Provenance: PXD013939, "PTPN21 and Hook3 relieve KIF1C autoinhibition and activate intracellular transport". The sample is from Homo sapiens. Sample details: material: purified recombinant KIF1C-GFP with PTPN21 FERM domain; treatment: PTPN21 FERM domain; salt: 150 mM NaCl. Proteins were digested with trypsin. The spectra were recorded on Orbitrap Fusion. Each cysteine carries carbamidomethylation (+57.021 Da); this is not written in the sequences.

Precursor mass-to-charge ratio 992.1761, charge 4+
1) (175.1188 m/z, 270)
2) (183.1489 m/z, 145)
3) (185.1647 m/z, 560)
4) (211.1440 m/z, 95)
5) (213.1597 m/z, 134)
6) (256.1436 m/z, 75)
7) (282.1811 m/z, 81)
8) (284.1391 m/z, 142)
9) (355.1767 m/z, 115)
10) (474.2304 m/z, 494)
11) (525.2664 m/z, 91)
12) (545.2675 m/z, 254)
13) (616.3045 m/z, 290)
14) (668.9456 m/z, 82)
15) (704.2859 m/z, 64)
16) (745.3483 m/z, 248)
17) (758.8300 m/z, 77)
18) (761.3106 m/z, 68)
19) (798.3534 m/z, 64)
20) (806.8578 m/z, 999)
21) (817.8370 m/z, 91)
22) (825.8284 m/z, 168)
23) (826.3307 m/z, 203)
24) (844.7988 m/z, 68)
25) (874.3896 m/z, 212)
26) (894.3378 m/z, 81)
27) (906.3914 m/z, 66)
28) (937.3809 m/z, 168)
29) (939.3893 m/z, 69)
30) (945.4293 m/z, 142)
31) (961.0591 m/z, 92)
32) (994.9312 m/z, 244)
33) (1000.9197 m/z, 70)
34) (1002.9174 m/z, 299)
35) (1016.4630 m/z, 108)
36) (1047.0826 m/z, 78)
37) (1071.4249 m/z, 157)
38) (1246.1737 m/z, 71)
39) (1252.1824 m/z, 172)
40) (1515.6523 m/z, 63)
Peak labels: y16++ (806.8578); a2 (185.1647); y4 (474.2304); y6 (616.3045); y1 (175.1188); y5 (545.2675); y7 (745.3483); y8 (874.3896); int IP-CO (183.1489); y9 (945.4293); int PW (284.1391); b2 (213.1597); int PWA (355.1767); y10 (1016.4630); int IP (211.1440); int PLAQD (525.2664); int PLA (282.1811); int PW-CO (256.1436); y15 (1515.6523)
Hits:
1) VIPLAQDHEDENEEGGEVPWAPPEGSEAAEEAAPSDR and a calcium ion in place of two protons (+37.947 Da), position not fixed by the fragments [40%]
Measured neutral mass: 3964.675 Da